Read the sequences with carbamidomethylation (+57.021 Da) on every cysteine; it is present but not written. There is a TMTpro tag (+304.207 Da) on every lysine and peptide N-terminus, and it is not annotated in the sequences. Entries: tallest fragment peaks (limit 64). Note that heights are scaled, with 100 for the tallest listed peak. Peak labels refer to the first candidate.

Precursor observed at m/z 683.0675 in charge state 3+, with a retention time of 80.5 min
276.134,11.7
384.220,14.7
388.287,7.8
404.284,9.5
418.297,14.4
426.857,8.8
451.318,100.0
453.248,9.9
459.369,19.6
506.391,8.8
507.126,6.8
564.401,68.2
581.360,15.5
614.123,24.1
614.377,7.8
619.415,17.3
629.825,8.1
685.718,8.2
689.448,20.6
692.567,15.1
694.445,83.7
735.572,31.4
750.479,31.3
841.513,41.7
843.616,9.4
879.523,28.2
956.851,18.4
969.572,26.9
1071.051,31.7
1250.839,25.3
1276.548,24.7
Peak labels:
276.134: FQ internal
418.297: b1
451.318: y1
564.401: y2
581.360: b2
694.445: b3
750.479: y3
841.513: b4
879.523: y4
969.572: b5
Call: LYLFQAQEWLK (0.99)
Monoisotopic mass: 2046.1799 Da
Precursor mass error: +0.4 ppm
Explained intensity: 56%
Backbone bonds with an ion: 9 of 10
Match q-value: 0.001
Taxon: Homo sapiens
Measured neutral mass: 2046.181 Da
Order taken from the database: A6-Q7

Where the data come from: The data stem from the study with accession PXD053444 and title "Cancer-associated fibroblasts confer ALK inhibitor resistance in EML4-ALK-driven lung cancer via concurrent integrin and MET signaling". Taxonomy: Homo sapiens. Conditions of this sample: run type: fraction series; extract: whole proteome (no phospho-enrichment); tmt channels: vehicle (DMSO) or ALK inhibitor (AL1), monoculture or coculture with fibroblasts, 4 replicates each; fraction: 08. Digestion enzyme: trypsin. The instrument used was Q Exactive.